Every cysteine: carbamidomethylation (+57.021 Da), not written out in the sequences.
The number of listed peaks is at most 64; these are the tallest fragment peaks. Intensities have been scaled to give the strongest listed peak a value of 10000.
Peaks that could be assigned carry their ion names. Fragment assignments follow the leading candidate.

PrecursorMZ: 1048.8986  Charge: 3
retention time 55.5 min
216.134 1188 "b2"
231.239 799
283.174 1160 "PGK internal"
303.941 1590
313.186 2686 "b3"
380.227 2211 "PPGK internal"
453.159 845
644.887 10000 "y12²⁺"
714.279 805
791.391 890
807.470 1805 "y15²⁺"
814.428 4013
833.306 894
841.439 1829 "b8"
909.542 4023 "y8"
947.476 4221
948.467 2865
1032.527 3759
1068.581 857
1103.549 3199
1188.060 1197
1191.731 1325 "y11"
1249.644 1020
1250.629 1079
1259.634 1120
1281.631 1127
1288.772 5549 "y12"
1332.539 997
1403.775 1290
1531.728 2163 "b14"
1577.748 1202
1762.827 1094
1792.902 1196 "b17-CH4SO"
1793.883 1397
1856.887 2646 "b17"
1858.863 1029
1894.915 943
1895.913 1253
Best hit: SKPSKPSEPM(ox)FALDPIDPPGKPVPLNITR
Estimated confidence: 0.90
Alternative assignments: nothing close
Elemental formula: C142H230N36O42S; Share of listed intensity explained: 49%; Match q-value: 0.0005; Protein match: Titin (Ttn, A2ASS6); Residues: 23131-23159; Precursor neutral mass: 3143.674 Da; Order taken from the database: S1-K2, S4-E8, P9-D14, P15-D17, P19-K21, P22-R29

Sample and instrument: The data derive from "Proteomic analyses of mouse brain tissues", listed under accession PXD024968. Sample source (organism): Mus musculus. Protease for the digest: trypsin. Fragment spectra were generated by HCD and measured on Q Exactive HF.